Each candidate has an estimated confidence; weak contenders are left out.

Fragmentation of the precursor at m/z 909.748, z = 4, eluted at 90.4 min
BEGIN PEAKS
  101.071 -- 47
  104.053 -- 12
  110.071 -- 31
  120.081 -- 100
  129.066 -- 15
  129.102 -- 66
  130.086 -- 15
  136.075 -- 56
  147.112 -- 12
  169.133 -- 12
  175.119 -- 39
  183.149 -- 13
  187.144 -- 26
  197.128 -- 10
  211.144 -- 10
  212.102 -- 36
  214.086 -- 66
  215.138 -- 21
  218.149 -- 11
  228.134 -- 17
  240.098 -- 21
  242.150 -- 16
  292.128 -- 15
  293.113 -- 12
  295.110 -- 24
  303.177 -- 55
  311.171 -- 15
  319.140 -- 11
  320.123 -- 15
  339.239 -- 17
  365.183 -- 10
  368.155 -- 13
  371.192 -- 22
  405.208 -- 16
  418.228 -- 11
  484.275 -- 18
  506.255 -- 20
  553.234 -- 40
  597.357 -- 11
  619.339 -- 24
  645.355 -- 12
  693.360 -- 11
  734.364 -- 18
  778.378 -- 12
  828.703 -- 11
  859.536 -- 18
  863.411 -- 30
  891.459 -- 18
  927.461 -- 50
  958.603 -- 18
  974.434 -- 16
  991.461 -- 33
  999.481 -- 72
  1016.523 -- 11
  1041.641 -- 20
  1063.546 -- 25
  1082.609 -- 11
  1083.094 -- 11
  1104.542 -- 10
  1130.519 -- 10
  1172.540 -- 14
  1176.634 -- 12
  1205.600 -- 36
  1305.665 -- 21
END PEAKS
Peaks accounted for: 175.119 (y(1) +R); 405.208 (y(3) +TE); 506.255 (y(4) +T); 619.339 (y(5) +I); 734.364 (y(6) +D); 863.411 (y(7) +E); 991.461 (y(8) +Q); 1104.542 (y(9) +L); 1205.600 (y(10) +T); 295.110 (b(2) +FM(+15.99)); 778.378 (b(7)); 891.459 (b(8) +I); 974.434 (y(8)-NH3); 693.360 (y(12)-H2O²⁺); 311.171 (int. PNV); 339.239 (int. PIK); 371.192 (int. LQE); 484.275 (int. PVSSL); 597.357 (int. PVSSLI); 101.071 (Q immonium); 104.053 (M immonium); 120.081 (F immonium)
Peptide: FM(+15.99)PVSSLIVGVDLVPIKPLPNVVTLQEDITTER
Confidence: good, 90%
Elemental formula: C165H275N39O50S
Explained intensity: 37%
Bond coverage: 12 of 32
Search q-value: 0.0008
Protein: pre-rRNA 2'-O-ribose RNA methyltransferase FTSJ3 (Ftsj3, Q9DBE9)
Location: 65-97
Organism: Mus musculus
Neutral mass: 3634.963 Da

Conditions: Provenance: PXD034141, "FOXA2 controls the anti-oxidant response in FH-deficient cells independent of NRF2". Species sampled: Mus musculus. Conditions of this sample: strain: Fh1fl/fl cell line; material: cells; genotype: wild type (Fh1 floxed); time: 48 hours culture; extract: RIME immunoprecipitation, on-bead tryptic digest. Proteins were digested with trypsin. Instrument: Q Exactive HF; fragmentation: HCD.